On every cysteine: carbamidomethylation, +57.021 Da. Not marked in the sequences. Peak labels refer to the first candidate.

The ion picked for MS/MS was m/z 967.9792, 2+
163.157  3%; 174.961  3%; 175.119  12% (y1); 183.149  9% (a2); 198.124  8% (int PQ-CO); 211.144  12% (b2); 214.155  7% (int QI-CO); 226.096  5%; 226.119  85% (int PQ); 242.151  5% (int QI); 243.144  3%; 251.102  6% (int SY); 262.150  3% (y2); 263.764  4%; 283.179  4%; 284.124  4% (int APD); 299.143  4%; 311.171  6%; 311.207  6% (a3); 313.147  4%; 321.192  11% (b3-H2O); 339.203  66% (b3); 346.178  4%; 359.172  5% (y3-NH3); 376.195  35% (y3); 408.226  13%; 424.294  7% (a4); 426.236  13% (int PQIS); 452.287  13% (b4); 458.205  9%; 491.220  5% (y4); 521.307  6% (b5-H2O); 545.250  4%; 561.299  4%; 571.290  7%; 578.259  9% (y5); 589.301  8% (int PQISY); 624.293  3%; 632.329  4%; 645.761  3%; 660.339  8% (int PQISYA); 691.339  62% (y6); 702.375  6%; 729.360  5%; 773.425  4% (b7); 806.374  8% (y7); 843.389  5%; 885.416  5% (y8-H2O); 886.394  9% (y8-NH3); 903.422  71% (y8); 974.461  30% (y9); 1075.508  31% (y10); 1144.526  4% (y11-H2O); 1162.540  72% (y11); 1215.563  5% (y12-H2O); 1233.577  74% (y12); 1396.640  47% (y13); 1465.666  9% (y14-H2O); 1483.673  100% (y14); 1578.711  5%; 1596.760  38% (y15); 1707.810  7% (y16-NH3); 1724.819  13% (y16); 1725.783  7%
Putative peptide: IPQISYASTAPDLSDNSR
Confidence: 0.99
PTMs: none
Precursor mass error: +3.0 ppm
Cleavages seen: 16 of 17
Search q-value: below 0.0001

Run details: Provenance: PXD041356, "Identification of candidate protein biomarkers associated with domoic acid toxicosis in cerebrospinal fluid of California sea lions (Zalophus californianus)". Derived from Zalophus californianus. The sample: material: cerebrospinal fluid; setting: stranded animals in rehabilitation, collected post-mortem. Protein digestion was performed with trypsin. Instrument for these spectra: Orbitrap Fusion Lumos.